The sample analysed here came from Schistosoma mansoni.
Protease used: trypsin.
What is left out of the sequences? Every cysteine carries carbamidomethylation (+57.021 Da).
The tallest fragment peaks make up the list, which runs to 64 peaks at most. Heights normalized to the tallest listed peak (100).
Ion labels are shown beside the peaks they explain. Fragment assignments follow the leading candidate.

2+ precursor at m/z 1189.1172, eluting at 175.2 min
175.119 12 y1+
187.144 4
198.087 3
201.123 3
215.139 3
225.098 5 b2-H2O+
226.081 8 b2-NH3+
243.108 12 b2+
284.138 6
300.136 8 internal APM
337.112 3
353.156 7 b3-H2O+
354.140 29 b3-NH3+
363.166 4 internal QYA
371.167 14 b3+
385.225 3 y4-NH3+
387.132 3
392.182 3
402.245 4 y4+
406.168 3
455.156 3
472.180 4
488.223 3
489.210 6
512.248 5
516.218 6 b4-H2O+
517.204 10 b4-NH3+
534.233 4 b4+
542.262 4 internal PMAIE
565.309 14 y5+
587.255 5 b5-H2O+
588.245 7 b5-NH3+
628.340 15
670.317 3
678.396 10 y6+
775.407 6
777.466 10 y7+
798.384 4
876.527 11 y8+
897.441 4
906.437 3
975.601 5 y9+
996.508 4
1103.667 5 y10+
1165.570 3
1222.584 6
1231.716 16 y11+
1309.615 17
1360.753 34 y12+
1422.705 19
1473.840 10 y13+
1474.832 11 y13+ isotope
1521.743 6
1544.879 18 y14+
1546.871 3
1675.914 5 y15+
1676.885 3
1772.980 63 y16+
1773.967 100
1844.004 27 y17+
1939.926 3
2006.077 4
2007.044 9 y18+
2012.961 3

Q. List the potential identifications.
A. QNQYAPMAIEQQVVVIYAGVR
Chance of being right: 99%
Lower-ranked matches: none found

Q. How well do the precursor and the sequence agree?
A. The calculated m/z equals 1189.1203; accordingly, the error equals -2.6 ppm.

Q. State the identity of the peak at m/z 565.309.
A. m/z 565.309 is y5+: the last 5 residues (YAGVR), charge 1+.

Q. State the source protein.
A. ATP synthase subunit alpha (G4VLJ0), residues 465 to 485.